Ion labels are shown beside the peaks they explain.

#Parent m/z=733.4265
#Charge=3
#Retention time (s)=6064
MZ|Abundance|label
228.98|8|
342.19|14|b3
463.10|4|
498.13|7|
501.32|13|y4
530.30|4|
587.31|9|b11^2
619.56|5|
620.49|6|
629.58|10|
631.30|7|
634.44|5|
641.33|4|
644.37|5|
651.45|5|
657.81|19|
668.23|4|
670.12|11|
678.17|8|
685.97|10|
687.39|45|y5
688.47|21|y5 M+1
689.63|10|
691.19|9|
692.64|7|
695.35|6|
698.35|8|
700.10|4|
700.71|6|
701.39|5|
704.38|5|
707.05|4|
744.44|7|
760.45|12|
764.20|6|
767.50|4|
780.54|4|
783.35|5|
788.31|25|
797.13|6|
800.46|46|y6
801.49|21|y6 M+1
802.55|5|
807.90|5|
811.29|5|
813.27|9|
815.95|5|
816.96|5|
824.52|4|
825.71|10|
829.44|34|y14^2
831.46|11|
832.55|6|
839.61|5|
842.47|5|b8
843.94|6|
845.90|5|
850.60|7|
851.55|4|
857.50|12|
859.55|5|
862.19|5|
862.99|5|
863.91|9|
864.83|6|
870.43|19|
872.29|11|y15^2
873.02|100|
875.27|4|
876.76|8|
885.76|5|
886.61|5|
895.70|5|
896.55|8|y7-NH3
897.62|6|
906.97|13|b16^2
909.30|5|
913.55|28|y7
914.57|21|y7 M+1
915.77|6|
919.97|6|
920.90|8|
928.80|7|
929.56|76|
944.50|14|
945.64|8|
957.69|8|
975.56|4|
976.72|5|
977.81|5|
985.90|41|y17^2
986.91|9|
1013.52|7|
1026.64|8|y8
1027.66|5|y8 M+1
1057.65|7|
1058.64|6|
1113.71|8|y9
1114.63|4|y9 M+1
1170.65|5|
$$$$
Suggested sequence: DILLSGSRDKSIILWNLVR
Confidence in the match: very high, 99%
Could also be: n/a
Modifications: none | Molecular formula: C99H168N28O28 | Calculated monoisotopic mass: 2197.2583 Da | Mass error: -0.3 ppm | Matched intensity: 33% | Bonds covered: 12 of 18 | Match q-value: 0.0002 | Protein match: Small ribosomal subunit protein RACK1 (cpc2, Q10281) | Protein positions: 29-47 | Organism: Schizosaccharomyces pombe | Precursor neutral mass: 2197.258 Da | Residues the ladder does not order: D1-I2, G6-R8, D9-K10, L17-R19

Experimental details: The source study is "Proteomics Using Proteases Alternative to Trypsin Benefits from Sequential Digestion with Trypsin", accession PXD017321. The sample is from Schizosaccharomyces pombe OY26. Sample details: strain: oy26; material: whole cell lysate; extract: in-gel digest with AspN. The protease here was Asp-N. Setup: LTQ Orbitrap Elite, CID. Fragment masses are of low resolution, good to about 0.5 m/z.